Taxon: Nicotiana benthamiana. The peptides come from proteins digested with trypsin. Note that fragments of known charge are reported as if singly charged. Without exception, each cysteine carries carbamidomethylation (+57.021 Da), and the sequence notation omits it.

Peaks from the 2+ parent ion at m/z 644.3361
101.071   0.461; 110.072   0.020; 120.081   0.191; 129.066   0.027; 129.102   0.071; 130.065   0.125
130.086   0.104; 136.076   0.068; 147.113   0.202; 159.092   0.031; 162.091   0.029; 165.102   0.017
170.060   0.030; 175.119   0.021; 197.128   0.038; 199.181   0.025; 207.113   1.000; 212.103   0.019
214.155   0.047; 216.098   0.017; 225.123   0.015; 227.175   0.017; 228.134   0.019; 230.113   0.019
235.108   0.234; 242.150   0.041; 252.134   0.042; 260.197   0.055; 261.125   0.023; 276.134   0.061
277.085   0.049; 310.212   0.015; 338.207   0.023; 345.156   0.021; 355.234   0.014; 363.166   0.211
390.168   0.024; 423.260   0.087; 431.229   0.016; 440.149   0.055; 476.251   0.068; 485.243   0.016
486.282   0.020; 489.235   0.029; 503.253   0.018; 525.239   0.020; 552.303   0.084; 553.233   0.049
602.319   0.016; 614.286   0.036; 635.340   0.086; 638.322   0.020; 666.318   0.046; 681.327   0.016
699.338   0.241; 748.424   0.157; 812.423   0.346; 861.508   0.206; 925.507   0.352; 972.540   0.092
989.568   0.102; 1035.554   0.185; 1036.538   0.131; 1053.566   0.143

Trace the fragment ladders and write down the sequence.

A precursor at m/z 644.3361 with charge 2+ means a neutral mass of 1286.658 Da.

y ladder, read from the C-terminal end, beginning with water plus a proton (19.018):
y1 147.113: +128.095 = K
y2 260.197: +113.084 = L/I
y3 423.260: +163.063 = Y
y4 552.303: +129.043 = E
y5 699.338: +147.035 = M(+15.99)
y6 812.423: +113.085 = L/I
y7 925.507: +113.084 = L/I
y8 1053.566: +128.059 = Q
Gap between the last y ion and the whole peptide (MH+): 234.10 = maybe A + Y, or F + S, or H + P; order not shown

The b ladder begins at 1.007 (a proton) and is read from the N-terminus:
b2 235.108: +234.101 = maybe A + Y, or F + S, or H + P; order not shown
b3 363.166: +128.058 = Q
b4 476.251: +113.085 = L/I

Together the steps give {234.101}QLLM(ox)EYLK, with each open stretch written as its mass. Any L could be I.

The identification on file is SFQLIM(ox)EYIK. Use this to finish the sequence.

The gap of 234.101 is SF, calculated 234.100.
The peptide's calculated mass is 1286.658 Da.

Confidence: 99%
Peak assignments: a2 (207.113) | imm Q (101.071) | y7 (925.507) | y6 (812.423) | y5 (699.338) | b2 (235.108) | b3 (363.166) | y7-CH4SO (861.508) | y1 (147.113) | imm F (120.081) | y8-H2O (1035.554) | y6-CH4SO (748.424) | y8 (1053.566) | y8-NH3 (1036.538) | y1-NH3 (130.086) | y8-CH4SO (989.568) | y3 (423.260) | y5-CH4SO (635.340) | y4 (552.303) | y1-H2O (129.102) | imm Y (136.076) | b4 (476.251) | FQ internal (276.134) | y2 (260.197) | M(ox)EY internal (440.149) | IM(ox)EY internal (553.233) | M(ox)E internal (277.085) | QL-CO internal (214.155) | QL internal (242.150) | LI-CO internal (199.181) | IM(ox)E internal (390.168) | IM(ox) internal (261.125) | b3-H2O (345.156) | LIM(ox)E internal (503.253) | LI internal (227.175) | y5-H2O (681.327) | QLI internal (355.234)